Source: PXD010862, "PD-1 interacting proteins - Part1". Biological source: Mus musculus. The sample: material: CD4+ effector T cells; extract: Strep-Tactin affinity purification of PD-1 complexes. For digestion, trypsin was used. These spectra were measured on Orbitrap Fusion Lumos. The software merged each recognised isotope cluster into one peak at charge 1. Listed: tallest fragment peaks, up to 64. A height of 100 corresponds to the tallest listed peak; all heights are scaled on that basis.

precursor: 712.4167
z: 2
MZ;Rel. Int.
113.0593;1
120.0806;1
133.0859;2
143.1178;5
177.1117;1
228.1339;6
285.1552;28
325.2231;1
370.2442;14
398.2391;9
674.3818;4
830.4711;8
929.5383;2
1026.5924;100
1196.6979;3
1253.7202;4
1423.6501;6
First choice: (cam)-LGGIPVGVVAVETR
ID confidence: 85%
Other candidates: nothing close
Mods: carbamidomethylation on the N-terminus
Matched intensity: 93%
Backbone bonds with an ion: 7 of 13
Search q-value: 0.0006
Measured neutral mass: 1422.819 Da
Residues whose order the peaks leave open: G7-V8, V9-R14
Peak labels:
143.1178	a1
228.1339	b2
285.1552	b3
370.2442	a4
398.2391	b4
674.3818	y6
830.4711	y8
929.5383	y9
1026.5924	y10
1196.6979	y12
1253.7202	y13